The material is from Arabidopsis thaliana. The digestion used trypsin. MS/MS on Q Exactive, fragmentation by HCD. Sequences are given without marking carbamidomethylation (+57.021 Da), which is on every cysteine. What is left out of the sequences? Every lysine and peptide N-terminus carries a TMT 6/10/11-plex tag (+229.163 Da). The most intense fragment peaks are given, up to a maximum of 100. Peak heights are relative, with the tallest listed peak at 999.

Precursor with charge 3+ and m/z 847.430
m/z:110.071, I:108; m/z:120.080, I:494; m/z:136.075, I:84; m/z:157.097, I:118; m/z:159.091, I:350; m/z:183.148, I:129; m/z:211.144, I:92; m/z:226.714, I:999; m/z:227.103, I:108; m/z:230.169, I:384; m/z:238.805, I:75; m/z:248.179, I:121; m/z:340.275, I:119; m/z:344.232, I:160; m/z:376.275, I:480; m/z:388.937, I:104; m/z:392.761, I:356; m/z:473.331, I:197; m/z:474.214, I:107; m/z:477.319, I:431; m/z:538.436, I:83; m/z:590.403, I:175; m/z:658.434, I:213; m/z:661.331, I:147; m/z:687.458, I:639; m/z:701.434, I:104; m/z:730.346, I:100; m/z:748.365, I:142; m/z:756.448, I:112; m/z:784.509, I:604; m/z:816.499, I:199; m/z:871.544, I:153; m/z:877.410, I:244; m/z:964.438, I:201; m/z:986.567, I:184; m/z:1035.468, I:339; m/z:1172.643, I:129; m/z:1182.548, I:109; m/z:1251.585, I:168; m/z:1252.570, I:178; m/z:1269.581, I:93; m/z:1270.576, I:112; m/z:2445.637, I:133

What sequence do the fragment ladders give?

For precursor m/z 847.430 and charge 3+: neutral mass 2539.268 Da.

Series: y; read from: C-terminus; start: water plus a proton (19.018):
y1 376.275: +357.257 = K(+229.16)
y2 477.319: +101.044 = T
y3 590.403: +113.084 = L/I
y4 687.458: +97.055 = P
y5 784.509: +97.051 = P
y6 871.544: +87.035 = S
y7 986.567: +115.023 = D
y8 1172.643: +186.076 = W
Remainder from the last y ion to MH+: 1367.63 = residues not identified by this step

b series, read from the N-terminus, starting from a proton (1.007):
b(n) 661.331: +660.324 = residues not identified by this step
b(n) 748.365: +87.034 = S
b(n) 877.410: +129.045 = E
b(n) 964.438: +87.028 = S
b(n) 1035.468: +71.030 = A
b(n) 1182.548: +147.080 = F
b(n) 1269.581: +87.033 = S

From b 1269.581, y 1172.643 and the neutral mass: 99.06 = V

Sequence with mass gaps: (660.324 Da)SESAFSVWDSPPLTK. Mass does not tell L from I, so L stands for either.

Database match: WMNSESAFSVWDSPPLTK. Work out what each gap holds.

- [TMT6plex]-WMN: calculated 660.326, observed 660.324
Total: 2539.282 Da calculated, 2539.268 Da from the precursor.

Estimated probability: 99%
Ions assigned:
F immonium 120.080
W immonium 159.091
internal-PL-CO 183.148
internal-PL 211.144
tag ion 230.169
y_4 2+ 344.232
y_1 376.275
y_5 2+ 392.761
y_2 477.319
y_3 590.403
b_3 661.331
y_4 687.458
b_4-H2O 730.346
b_4 748.365
y_5 784.509
y_6 871.544
b_5 877.410
b_6 964.438
y_7 986.567
b_7 1035.468
y_8 1172.643
b_8 1182.548
b_9-H2O 1251.585
b_9-NH3 1252.570
b_9 1269.581
b_9 13C 1270.576